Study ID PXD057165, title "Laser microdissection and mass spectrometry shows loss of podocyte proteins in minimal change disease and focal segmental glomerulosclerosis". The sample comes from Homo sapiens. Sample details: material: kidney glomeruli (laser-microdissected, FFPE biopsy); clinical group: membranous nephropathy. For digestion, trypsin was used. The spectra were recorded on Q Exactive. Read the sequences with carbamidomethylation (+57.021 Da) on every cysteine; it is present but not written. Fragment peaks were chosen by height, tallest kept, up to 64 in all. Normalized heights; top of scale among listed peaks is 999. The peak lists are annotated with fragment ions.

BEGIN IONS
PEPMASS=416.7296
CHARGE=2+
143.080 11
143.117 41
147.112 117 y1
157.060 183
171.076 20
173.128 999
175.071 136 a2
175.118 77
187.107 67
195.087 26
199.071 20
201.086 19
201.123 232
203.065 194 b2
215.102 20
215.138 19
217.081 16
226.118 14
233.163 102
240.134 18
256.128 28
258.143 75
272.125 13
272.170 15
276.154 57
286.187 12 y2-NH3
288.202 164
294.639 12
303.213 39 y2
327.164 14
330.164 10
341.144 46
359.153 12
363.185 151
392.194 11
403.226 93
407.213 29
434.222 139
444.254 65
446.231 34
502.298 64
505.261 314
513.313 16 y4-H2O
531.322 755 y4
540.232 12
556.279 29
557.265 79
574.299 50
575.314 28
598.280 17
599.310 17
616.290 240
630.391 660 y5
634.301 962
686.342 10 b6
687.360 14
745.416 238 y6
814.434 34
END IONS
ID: SDVDIRK
How sure: good, 90%
Mods: none; Monoisotopic mass: 831.4450 Da; Mass error: -0.5 ppm; Intensity explained: 32%; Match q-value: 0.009; Precursor neutral mass: 831.445 Da; Residues whose order the peaks leave open: D4-I5